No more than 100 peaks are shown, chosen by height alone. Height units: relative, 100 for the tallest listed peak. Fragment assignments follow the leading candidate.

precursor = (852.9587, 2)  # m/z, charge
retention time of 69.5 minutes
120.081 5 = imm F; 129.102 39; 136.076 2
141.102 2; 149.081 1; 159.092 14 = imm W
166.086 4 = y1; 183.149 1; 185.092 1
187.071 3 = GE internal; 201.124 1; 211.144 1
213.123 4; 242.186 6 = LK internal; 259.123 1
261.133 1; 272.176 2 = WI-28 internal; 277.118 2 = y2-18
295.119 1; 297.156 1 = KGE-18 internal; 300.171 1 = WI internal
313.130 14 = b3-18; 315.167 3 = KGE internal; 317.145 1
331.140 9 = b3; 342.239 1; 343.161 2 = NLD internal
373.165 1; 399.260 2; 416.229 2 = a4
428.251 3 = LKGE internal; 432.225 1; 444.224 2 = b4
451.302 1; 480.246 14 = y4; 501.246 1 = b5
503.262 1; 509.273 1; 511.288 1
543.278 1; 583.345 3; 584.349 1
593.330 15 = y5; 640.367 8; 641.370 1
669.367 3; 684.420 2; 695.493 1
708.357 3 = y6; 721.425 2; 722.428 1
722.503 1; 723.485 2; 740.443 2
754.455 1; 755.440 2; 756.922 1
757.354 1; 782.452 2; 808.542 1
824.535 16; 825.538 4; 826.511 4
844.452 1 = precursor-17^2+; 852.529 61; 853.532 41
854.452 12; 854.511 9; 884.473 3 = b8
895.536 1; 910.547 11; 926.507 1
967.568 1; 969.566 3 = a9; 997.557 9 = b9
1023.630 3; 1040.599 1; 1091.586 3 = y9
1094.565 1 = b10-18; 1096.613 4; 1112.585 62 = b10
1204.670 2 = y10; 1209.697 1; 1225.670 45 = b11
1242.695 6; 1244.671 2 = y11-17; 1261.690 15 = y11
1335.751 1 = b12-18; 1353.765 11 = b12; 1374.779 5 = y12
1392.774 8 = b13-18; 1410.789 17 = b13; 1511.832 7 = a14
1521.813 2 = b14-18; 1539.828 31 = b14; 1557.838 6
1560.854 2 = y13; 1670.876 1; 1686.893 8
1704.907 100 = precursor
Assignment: GSWIGLRNLDLKGEF [0.99]
Formula: C78H121N21O22; Calculated mass: 1703.8995 Da; Share of listed intensity explained: 59%; Bonds covered: 12 of 14; Organism: Homo sapiens

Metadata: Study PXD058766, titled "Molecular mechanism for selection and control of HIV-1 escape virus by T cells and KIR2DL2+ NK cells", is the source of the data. Organisms in this study: Homo sapiens and Human immunodeficiency virus 1. Experimental condition: strain: CD4.221-C*12:02; material: B lymphoblastoid cells; treatment: HIV-1 NL4-3 PolV472A infection; genotype: virus Pol V472A mutant; time: 3 days post infection; extract: HLA class I peptides (W6/32 immunoprecipitation); fraction: even fraction pool. Digestion protocol: none (no protease). Which instrument? Q Exactive HF.